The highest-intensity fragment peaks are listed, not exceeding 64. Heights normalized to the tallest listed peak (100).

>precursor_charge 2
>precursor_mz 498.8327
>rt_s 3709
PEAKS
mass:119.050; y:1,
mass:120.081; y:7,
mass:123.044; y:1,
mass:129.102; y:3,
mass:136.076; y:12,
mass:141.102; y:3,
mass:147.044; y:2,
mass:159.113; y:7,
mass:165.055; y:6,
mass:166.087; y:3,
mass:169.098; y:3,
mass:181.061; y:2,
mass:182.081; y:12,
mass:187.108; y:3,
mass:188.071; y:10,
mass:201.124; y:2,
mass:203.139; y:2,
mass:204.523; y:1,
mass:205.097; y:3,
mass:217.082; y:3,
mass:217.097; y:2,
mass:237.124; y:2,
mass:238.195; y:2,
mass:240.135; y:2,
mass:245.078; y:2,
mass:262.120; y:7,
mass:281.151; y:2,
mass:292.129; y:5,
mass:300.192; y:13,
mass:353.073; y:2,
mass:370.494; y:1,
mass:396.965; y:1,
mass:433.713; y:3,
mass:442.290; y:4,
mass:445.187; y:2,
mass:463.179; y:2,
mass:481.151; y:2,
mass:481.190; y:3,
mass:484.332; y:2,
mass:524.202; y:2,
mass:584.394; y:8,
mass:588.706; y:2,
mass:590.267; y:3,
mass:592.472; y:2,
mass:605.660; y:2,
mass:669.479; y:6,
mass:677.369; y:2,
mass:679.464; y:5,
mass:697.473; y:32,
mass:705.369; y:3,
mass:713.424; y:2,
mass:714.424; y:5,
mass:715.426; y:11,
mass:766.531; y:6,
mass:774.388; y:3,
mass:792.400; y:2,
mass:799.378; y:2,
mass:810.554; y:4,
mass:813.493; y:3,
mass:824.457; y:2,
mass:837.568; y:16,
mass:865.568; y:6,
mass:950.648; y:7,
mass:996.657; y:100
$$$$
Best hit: LSVIRKIPA
Est. probability: 0.65
Competing matches: SVLLRAPKL [0.10]; SVIRKIPAL [0.05]
Peak labels, taking the likeliest candidate: 169.098 y2-H2O, 187.108 y2, 201.124 b2, 300.192 b3, 442.290 y8++, 584.394 y5, 669.479 a6, 679.464 b6-H2O, 697.473 b6, 810.554 b7, 865.568 y8-H2O, 996.657 p

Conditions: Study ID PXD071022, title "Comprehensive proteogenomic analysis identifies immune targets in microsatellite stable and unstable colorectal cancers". Sample from Homo sapiens. Sample conditions: material: primary tumor tissue (large intestine); clinical group: colorectal adenocarcinoma; extract: HLA class I peptides (W6/32 immunoprecipitation). The workflow contained no protease digestion step. Instrument: Orbitrap Ascend.